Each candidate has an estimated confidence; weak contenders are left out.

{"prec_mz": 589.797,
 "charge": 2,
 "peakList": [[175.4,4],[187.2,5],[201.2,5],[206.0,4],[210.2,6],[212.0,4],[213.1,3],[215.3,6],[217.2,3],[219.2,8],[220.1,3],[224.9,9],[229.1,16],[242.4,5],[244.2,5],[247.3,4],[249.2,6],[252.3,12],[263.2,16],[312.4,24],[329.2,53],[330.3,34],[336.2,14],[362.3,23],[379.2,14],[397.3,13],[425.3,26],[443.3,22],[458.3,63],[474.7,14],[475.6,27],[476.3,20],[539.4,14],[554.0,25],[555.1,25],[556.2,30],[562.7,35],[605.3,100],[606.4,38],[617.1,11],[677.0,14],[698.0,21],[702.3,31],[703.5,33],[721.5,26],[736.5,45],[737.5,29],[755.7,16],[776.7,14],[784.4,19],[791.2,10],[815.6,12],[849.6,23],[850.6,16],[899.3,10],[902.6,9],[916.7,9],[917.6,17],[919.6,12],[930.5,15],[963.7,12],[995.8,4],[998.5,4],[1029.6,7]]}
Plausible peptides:
* DLTLMFEPGR	99%
Mods: none; Chemical formula: C52H83N13O16S; Calculated mass: 1177.5801 Da; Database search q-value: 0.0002; Measured neutral mass: 1177.579 Da; Residues whose order the peaks leave open: D1-L2, P8-R10
Explained peaks: a2+ at 201.2 | y2-NH3+ at 215.3 | b2+ at 229.1 | y3+ at 329.2 | b4-H2O+ at 425.3 | b4+ at 443.3 | y4+ at 458.3 | y5+ at 605.3 | y5+ isotope at 606.4 | b6-H2O+ at 703.5 | b6+ at 721.5 | y6+ at 736.5 | y7+ at 849.6 | y7+ isotope at 850.6

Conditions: The protease here was trypsin. Acquisition instrument: LTQ Orbitrap Velos. Fragment masses are of low resolution, good to about 0.5 m/z.